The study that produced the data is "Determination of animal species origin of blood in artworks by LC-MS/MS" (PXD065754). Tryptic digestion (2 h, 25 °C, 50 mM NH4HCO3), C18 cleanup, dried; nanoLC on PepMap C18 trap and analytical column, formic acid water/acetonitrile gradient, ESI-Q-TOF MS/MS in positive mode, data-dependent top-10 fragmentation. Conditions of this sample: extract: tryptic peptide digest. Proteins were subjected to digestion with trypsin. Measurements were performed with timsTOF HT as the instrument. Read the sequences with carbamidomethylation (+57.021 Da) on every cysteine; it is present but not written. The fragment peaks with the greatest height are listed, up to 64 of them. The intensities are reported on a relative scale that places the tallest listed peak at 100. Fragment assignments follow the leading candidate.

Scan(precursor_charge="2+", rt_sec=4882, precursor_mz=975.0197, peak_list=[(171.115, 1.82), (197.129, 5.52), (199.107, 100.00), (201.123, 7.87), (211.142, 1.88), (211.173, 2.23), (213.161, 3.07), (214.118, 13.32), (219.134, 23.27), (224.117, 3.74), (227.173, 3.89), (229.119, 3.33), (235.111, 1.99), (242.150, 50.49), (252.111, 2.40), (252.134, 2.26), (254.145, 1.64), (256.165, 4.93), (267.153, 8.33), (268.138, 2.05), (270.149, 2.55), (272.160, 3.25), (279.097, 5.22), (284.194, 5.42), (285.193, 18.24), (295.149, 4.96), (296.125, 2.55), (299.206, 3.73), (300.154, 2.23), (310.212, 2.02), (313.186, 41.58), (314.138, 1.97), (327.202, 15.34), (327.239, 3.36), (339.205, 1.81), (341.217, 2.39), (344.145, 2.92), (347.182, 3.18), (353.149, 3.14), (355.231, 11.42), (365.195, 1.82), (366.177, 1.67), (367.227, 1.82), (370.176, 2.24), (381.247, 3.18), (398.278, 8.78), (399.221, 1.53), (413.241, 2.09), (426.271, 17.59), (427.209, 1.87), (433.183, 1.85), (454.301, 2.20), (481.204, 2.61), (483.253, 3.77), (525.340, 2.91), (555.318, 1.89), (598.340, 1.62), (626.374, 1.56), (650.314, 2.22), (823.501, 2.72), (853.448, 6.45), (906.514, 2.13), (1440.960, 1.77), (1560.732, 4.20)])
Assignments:
b3 242.150
b4 313.186
y2 219.134
a4 285.193
b5 426.271
internal-AAAL 327.202
internal-AAA 214.118
internal-AALV 355.231
a5 398.278
y2-H2O 201.123
internal-AAL 256.165
y3-H2O 272.160
internal-IDD 344.145
b6 525.340
internal-HIDD 481.204
internal-VEA 300.154
internal-ALVE 413.241
internal-NHI 365.195
b2 171.115
internal-HID 366.177
internal-VEAV 399.221
Likeliest peptide: VAAALVEAVNHIDDIAGALS
Posterior probability: 65%
Lower-ranked matches: none of these, probability 35%